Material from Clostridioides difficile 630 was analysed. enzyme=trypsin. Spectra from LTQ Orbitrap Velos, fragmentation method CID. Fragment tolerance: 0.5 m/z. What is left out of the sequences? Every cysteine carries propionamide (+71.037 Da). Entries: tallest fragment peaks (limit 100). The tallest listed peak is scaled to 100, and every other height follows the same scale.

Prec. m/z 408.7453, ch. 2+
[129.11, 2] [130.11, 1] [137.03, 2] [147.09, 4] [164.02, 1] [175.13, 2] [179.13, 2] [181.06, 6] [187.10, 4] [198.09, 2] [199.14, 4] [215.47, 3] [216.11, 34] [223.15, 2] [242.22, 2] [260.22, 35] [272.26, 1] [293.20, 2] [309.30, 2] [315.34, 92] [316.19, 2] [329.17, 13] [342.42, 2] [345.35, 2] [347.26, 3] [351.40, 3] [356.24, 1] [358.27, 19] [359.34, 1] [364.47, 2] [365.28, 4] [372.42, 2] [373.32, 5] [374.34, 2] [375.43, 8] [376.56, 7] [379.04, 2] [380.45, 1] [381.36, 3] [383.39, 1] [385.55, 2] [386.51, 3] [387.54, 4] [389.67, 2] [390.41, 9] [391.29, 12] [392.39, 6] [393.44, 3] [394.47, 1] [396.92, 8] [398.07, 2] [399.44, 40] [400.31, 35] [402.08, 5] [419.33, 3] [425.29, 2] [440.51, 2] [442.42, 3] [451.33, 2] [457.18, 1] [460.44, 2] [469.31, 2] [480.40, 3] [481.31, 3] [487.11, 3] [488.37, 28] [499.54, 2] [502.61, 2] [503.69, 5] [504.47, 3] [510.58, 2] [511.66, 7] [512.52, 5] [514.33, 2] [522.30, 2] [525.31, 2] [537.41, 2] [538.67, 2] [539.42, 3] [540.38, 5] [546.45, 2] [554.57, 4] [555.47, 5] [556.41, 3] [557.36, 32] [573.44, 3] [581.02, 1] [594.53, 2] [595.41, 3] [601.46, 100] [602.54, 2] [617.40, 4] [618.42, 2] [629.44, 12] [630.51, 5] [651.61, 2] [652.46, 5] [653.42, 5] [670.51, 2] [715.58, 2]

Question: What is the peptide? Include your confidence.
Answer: SQILDIK
Probability correct: 0.99
Alternative assignments: none

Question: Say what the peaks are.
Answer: y1 at 147.09, y2 at 260.22, y4 at 488.37, y5 at 601.46, b2 at 216.11, b3 at 329.17, b5 at 557.36, b6 at 670.51, y2-18 at 242.22, y3-17 at 358.27, b2-18 at 198.09, b2-17 at 199.14, b5-18 at 539.42, b5-17 at 540.38, b6-18 at 652.46, p-18^2+ at 399.44, y3-17 13C at 359.34, y5 13C at 602.54

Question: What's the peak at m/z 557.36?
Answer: m/z 557.36, ion b5, the first 5 residues (SQILD), charge 1+.

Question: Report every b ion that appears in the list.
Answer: b2, b3, b5 and b6.